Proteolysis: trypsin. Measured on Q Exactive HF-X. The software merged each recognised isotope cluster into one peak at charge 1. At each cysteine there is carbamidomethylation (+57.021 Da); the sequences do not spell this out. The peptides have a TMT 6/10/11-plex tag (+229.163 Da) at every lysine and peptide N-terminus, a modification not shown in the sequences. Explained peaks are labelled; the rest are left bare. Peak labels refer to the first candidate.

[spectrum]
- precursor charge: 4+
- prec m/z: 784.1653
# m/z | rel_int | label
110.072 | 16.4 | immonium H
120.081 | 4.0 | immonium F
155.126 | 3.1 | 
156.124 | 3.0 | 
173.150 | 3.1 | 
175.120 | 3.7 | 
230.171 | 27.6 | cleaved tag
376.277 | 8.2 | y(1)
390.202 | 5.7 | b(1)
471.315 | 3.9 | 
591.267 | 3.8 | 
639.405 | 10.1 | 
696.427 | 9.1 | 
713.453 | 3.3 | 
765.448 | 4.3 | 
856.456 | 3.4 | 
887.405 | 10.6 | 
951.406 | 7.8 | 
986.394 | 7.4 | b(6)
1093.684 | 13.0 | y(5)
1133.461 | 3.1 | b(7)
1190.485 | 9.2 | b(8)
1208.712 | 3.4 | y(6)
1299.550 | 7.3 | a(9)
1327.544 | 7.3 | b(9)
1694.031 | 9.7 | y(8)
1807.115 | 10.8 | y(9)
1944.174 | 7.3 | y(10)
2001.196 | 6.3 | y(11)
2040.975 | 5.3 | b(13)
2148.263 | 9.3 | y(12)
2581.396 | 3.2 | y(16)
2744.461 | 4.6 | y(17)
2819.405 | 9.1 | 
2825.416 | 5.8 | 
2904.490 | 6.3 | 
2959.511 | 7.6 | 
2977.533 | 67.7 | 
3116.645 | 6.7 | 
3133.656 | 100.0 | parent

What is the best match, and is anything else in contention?
CYSCGEFGHIQKDCTKVK (firm, 99%)

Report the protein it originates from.
CCHC-type zinc finger nucleic acid binding protein (CNBP, P62633), residues 119 to 136.

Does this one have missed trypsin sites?
No cut occurred after K12 and K16, so the count is 2.

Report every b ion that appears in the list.
b1, b6, b7, b8, b9 and b13.

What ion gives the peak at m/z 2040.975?
The ion b(13) gives the peak at m/z 2040.975; it corresponds to the first 13 residues (CYSCGEFGHIQKD), charge 1+.